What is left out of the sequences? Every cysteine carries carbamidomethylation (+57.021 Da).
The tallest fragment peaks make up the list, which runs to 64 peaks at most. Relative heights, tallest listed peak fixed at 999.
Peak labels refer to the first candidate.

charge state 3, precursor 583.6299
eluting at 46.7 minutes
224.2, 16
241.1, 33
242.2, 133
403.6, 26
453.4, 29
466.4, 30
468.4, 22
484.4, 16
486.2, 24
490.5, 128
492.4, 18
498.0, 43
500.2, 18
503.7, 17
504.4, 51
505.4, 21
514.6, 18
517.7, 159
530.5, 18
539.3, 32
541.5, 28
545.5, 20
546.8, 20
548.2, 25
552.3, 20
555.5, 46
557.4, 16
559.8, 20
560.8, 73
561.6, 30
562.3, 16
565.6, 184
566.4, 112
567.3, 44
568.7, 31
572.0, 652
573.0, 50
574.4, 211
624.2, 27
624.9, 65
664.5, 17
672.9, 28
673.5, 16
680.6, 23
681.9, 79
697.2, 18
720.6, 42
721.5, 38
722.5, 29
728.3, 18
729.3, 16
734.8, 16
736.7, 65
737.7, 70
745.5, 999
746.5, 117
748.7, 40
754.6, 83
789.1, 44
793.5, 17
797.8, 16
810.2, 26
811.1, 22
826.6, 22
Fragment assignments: 242.2 [y2 +SK[Label:13C(6)15N(2)]], 453.4 [y8 2+], 517.7 [y9 2+ +E], 574.4 [y10 2+ +I], 624.9 [y11 2+ +T], 681.9 [y12 2+ +N], 754.6 [b13 2+], 565.6 [y10-H2O 2+], 241.1 [b2-NH3], 745.5 [b13-H2O 2+]
Assignment: QEENTIEVVR[Label:13C(6)15N(4)]PSDSK[Label:13C(6)15N(2)]
Confidence in the match: confident, 99%
PTMs: a heavy SILAC label on R10 and a heavy SILAC label on K15
Chemical formula: C59[13C]12H119N15[15N]6O29
Monoisotopic mass: 1747.8707 Da
Mass error: -1.6 ppm
Backbone bonds with an ion: 6 of 14
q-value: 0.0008
Protein match: Large ribosomal subunit protein uL6 (rplF, A6QJ77)
Location: 45-59
Species: Staphylococcus aureus
Neutral mass: 1747.868 Da

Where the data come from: Sample source (organism): Staphylococcus aureus subsp. aureus str. Newman. Proteolysis: trypsin. Fragmentation: CID. Fragment m/z values are accurate only to about 0.5.